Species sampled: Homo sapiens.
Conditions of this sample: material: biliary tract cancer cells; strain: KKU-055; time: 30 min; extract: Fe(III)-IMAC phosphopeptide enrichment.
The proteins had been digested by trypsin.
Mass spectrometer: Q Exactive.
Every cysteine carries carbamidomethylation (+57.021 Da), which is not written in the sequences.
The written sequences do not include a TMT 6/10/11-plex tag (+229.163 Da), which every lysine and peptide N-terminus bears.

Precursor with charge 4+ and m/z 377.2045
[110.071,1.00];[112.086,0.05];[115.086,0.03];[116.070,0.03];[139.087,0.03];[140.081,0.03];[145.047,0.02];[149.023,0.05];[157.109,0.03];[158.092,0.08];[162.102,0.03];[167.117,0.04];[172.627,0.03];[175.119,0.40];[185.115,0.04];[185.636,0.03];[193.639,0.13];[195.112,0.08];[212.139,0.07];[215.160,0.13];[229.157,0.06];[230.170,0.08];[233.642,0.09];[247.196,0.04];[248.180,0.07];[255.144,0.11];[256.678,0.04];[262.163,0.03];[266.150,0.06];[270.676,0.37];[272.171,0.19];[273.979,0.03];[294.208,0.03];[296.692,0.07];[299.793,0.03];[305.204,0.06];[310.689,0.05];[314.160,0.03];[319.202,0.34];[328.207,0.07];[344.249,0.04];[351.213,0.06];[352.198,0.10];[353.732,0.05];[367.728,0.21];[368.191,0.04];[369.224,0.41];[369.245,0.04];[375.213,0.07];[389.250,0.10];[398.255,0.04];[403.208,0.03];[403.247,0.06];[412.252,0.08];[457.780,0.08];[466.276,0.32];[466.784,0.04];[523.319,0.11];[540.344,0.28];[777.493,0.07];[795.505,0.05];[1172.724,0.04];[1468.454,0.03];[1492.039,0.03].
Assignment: RAT(ph)PPAHPPPR [near certain, 99%]
Formula: C61[13C]4H106N20[15N]O18P | Calculated monoisotopic mass: 1504.7867 Da | Error: +1.5 ppm | Share of listed intensity explained: 71% | From protein: Alpha-tubulin N-acetyltransferase 1 (ATAT1, Q5SQI0) | Observed mass: 1504.789 Da | Order not shown by the fragments: T3-P4, P5-H7
Assignments:
[110.071,1.00] "imm H";[112.086,0.05] "imm R-NH3";[115.086,0.03] "?";[116.070,0.03] "?";[139.087,0.03] "?";[140.081,0.03] "?";[145.047,0.02] "?";[149.023,0.05] "?";[157.109,0.03] "y1-H2O";[158.092,0.08] "y1-NH3";[162.102,0.03] "?";[167.117,0.04] "int. PP-CO";[172.627,0.03] "?";[175.119,0.40] "y1";[185.115,0.04] "y3^2";[185.636,0.03] "?";[193.639,0.13] "b1^2";[195.112,0.08] "int. PP";[212.139,0.07] "?";[215.160,0.13] "?";[229.157,0.06] "b2^2";[230.170,0.08] "intact tag";[233.642,0.09] "y4^2";[247.196,0.04] "?";[248.180,0.07] "?";[255.144,0.11] "y2-NH3";[256.678,0.04] "?";[262.163,0.03] "?";[266.150,0.06] "int. PPA";[270.676,0.37] "b3-H3PO4^2";[272.171,0.19] "y2";[273.979,0.03] "?";[294.208,0.03] "?";[296.692,0.07] "?";[299.793,0.03] "?";[305.204,0.06] "?";[310.689,0.05] "?";[314.160,0.03] "?";[319.202,0.34] "b4-H3PO4^2";[328.207,0.07] "?";[344.249,0.04] "?";[351.213,0.06] "y3-H2O";[352.198,0.10] "y3-NH3";[353.732,0.05] "?";[367.728,0.21] "b5-H3PO4^2";[368.191,0.04] "b4^2";[369.224,0.41] "y3";[369.245,0.04] "?";[375.213,0.07] "?";[389.250,0.10] "?";[398.255,0.04] "?";[403.208,0.03] "int. PPAH";[403.247,0.06] "b6-H3PO4^2";[412.252,0.08] "?";[457.780,0.08] "?";[466.276,0.32] "y4";[466.784,0.04] "?";[523.319,0.11] "?";[540.344,0.28] "b3-H3PO4";[777.493,0.07] "?";[795.505,0.05] "?";[1172.724,0.04] "?";[1468.454,0.03] "?";[1492.039,0.03] "?".